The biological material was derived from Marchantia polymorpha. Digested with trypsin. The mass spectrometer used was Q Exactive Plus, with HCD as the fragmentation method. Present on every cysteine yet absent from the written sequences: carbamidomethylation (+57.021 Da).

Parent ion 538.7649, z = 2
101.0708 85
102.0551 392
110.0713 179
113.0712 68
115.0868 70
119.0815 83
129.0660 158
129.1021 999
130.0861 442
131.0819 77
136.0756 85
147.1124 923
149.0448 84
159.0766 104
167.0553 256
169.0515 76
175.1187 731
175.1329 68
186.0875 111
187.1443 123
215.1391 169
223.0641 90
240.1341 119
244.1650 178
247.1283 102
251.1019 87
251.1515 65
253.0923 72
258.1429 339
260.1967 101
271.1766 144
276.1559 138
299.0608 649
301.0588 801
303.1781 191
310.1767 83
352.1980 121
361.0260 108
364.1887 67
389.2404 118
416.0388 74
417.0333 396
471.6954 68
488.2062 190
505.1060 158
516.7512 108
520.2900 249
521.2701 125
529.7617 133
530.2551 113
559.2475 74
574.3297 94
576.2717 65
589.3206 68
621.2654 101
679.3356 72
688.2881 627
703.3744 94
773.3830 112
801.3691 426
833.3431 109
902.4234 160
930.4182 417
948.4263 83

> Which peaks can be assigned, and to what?
ion	m/z
y1 +K	147.1124
y2 +E	276.1559
y3 +L	389.2404
y5 +AE	589.3206
b4	488.2062
b5 +A	559.2475
b6 +E	688.2881
b7 +L	801.3691
b8 +E	930.4182
y1-H2O	129.1021
y1-NH3	130.0861
y2-H2O	258.1429
a7	773.3830
a8	902.4234
precursor-H2O++	529.7617
precursor-NH3++	530.2551
Imm-E	102.0551

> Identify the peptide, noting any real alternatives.
TRDDAELEK
How sure: 99%

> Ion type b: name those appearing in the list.
b4, b5, b6, b7 and b8.

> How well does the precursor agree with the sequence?
The calculated value is m/z 538.7646, and the resulting error is +0.6 ppm.